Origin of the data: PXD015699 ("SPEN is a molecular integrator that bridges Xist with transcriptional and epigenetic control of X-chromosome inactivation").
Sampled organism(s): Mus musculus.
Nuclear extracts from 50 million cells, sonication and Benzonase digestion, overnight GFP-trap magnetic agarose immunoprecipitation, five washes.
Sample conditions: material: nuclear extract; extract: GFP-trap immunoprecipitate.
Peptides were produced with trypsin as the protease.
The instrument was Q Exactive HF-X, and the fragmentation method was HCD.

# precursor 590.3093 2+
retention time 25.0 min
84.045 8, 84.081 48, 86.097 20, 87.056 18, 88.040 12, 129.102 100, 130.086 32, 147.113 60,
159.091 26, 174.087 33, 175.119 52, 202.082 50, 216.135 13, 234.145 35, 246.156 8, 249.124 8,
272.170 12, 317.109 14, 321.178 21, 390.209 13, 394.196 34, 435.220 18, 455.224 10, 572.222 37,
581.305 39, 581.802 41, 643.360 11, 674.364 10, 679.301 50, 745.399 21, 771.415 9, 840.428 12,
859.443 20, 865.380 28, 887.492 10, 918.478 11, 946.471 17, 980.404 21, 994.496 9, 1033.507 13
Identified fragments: 147.113: y1 +K; 234.145: y2 +S; 321.178: y3 +S; 435.220: y4 +N; 674.364: b5; 745.399: b6 +A; 859.443: b7 +N; 946.471: b8 +S; 1033.507: b9 +S; 129.102: y1-H2O; 130.086: y1-NH3; 216.135: y2-H2O; 249.124: a2; 918.478: a8; 581.305: parent-H2O 2+; 581.802: parent-NH3 2+; 84.045: Imm-E-H2O; 84.081: Imm-K-NH3; 86.097: Imm-L/I; 87.056: Imm-N
Proposed sequence: EFRQLANSSK
Confidence: 99%
Modified residues: none; Calculated mass: 1178.6044 Da; Error: -0.3 ppm; Cleavages seen: 5 of 9; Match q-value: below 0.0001; Order not shown by the fragments: E1-L5
Probable co-eluting peptide: NSDWSSDTNR, charge 2, m/z 591.24; its peaks: 175.119: y1; 202.082: b2; 317.109: b3; 390.209: y3; 679.301: y6; 865.380: y7; 980.404: y8